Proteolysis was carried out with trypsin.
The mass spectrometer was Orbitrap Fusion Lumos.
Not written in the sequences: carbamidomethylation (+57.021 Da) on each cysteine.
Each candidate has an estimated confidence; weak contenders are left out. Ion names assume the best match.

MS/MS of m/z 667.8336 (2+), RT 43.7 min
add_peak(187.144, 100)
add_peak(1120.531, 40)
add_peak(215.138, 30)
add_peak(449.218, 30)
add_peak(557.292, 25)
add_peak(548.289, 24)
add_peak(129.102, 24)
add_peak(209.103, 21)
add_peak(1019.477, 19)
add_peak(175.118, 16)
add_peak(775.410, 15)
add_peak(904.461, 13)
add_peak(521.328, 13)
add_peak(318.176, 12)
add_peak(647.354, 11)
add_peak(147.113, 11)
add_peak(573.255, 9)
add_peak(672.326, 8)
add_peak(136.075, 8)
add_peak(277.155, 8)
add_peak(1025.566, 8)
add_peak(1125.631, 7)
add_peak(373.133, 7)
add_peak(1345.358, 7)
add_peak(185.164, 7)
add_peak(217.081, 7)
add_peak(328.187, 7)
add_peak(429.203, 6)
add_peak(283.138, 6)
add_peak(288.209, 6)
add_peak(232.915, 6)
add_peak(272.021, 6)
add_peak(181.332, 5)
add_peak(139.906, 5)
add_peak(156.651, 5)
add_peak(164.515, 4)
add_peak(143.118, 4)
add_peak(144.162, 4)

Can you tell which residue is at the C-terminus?
K (lysine).

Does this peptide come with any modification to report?
No, none.

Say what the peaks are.
129.102 (y1-H2O), 147.113 (y1), 187.144 (a2), 215.138 (b2), 217.081 (internal TD), 318.176 (y3), 373.133 (internal DEQ), 449.218 (y4), 548.289 (y5), 647.354 (y6), 775.410 (y7), 904.461 (y8), 1019.477 (y9), 1120.531 (y10)

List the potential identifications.
TLTDEQVVMGNK
Confidence: high, 99%